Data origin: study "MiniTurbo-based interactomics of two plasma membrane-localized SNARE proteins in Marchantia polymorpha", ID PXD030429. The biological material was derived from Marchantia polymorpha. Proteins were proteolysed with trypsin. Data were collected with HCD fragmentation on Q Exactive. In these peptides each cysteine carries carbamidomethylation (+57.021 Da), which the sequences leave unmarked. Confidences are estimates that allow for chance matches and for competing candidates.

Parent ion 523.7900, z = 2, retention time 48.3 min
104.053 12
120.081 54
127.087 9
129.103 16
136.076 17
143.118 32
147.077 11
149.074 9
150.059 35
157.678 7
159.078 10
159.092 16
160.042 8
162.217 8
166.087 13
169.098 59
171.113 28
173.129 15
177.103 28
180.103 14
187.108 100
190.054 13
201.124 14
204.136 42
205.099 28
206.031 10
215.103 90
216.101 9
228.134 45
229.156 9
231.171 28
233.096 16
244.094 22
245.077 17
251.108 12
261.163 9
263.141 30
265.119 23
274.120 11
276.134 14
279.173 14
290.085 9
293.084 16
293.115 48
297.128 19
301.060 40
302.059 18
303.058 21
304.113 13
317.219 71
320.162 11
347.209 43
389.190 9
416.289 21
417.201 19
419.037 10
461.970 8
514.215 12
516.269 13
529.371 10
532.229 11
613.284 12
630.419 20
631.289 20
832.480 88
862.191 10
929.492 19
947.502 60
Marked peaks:
204.14  y2
317.22  y3
416.29  y4
529.37  y5
630.42  y6
832.48  y8
947.50  y9
215.10  b2
631.29  b6
129.10  y1-H2O
929.49  y9-H2O
613.28  b6-H2O
187.11  a2
304.11  internal SDT
417.20  internal SDTL
Best match: VDSDTLVLGK
Match probability: 99%
Chemical formula: C45H79N11O17 | Theoretical neutral mass: 1045.5655 Da | Mass error: -0.1 ppm | Bonds covered: 7 of 9 | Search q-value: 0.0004 | Protein's organism: Marchantia polymorpha | Observed mass: 1045.565 Da